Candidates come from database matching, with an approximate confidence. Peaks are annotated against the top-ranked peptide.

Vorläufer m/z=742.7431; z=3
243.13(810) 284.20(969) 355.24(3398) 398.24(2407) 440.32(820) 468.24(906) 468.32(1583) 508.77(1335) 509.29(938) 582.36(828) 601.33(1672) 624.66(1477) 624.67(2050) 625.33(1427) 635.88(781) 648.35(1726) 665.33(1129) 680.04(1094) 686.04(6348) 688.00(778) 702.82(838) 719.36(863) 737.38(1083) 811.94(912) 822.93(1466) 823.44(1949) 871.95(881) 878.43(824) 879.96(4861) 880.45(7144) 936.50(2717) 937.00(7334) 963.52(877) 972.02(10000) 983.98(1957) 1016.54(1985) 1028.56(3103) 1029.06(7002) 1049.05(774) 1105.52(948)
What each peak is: 398.24 -> y4, 1016.54 -> y10, 508.77 -> y10++, 601.33 -> y12++, 822.93 -> y16++, 879.96 -> y17++, 936.50 -> y18++, 972.02 -> y19++, 648.35 -> y19+++, 1028.56 -> y20++, 686.04 -> y20+++, 284.20 -> b3, 355.24 -> b4, 468.32 -> b5, 582.36 -> b6, 963.52 -> b19++, 440.32 -> a5, 823.44 -> y16++ isotope, 880.45 -> y17++ isotope, 1029.06 -> y20++ isotope
First choice: GIIAINQDSLGKPATTFTPPGK
Probability: 90%
Mods: none | Molecular formula: C100H164N26O31 | Monoisotopic mass: 2225.2056 Da | Precursor error: +0.8 ppm | Bond coverage: 9 of 21 | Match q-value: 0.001 | Source protein: Alpha-galactosidase (CHGG_10627, Q2GN27) | Residues: 305-326 | Precursor neutral mass: 2225.207 Da | Residues the ladder does not order: G1-I2, Q7-L10, G11-K12, P13-T18, P20-K22

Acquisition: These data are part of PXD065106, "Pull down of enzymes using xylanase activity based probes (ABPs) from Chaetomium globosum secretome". Species sampled: Chaetomium globosum. Activity-based probe pull-down of xylanases from the secretome of Chaetomium globosum grown on arabinoxylan. Biotinylated probe 3-Bio was compared with a DMSO control to find arabinoxylan-specific xylanases by streptavidin enrichment and LC-MS/MS. Recorded for this sample: material: secretome; medium: Mandels medium with 10 g/L arabinoxylan; extract: streptavidin bead pull-down, tryptic digest. Peptides were generated by digestion with trypsin. The spectra were recorded on timsTOF HT.